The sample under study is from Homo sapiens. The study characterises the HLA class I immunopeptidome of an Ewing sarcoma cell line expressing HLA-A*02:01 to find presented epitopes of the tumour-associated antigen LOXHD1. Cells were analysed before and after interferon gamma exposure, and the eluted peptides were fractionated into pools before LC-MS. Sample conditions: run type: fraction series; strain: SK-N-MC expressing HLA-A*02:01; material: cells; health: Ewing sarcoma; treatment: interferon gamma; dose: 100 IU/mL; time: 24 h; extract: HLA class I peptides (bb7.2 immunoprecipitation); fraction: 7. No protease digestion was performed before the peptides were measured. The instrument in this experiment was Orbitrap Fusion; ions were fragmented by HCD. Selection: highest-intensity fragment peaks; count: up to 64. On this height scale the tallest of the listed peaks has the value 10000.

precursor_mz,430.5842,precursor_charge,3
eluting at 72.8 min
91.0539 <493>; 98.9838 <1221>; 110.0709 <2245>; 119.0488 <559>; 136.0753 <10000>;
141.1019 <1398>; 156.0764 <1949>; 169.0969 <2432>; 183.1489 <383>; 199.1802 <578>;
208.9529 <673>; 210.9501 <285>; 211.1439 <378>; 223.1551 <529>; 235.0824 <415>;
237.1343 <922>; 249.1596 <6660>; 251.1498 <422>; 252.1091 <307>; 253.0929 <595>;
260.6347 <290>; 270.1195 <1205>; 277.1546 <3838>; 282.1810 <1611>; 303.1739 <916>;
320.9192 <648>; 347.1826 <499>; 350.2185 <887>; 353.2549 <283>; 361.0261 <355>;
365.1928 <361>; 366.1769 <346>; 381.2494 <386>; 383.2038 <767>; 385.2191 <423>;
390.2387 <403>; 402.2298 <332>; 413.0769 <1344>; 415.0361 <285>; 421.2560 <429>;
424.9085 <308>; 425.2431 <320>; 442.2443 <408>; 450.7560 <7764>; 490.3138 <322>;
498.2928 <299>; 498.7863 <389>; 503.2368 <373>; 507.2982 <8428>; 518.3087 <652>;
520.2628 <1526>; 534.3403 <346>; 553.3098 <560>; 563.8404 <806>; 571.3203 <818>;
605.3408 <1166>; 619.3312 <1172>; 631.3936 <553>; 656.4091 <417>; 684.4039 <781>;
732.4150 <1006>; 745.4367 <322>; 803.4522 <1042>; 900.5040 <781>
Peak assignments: 156.0764 (y1 +H), 270.1195 (y2 +N), 383.2038 (y3 +I), 520.2628 (y4 +H), 260.6347 (y4^2+), 619.3312 (y5 +V), 732.4150 (y6 +I), 803.4522 (y7 +A), 402.2298 (y7^2+), 900.5040 (y8 +P), 450.7560 (y8^2+), 507.2982 (y9^2+ +L), 563.8404 (y10^2+ +L), 277.1546 (b2 +YL), 390.2387 (b3 +L), 252.1091 (y2-H2O), 253.0929 (y2-NH3), 365.1928 (y3-H2O), 366.1769 (y3-NH3), 503.2368 (y4-NH3), 442.2443 (y8-NH3^2+), 498.7863 (y9-NH3^2+), 249.1596 (a2), 424.9085 (p-NH3^3+), 141.1019 (internal-PA-CO), 169.0969 (internal-PA), 183.1489 (internal-LP-CO), 211.1439 (internal-LP), 223.1551 (internal-HI-CO), 237.1343 (internal-VH), 251.1498 (internal-HI), 282.1810 (internal-LPA), 350.2185 (internal-IVH), 381.2494 (internal-PAIV), 421.2560 (internal-AIVH), 518.3087 (internal-PAIVH), 631.3936 (internal-PAIVHI), 110.0709 (immonium H), 136.0753 (immonium Y), 425.2431 (p-NH3^3+ M+1)
Candidates:
#1 YLLPAIVHINH, confident, 99%
Modifications: none
Formula: C62H96N16O14
Monoisotopic mass: 1288.7292 Da
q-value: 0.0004
Residues whose order the peaks leave open: none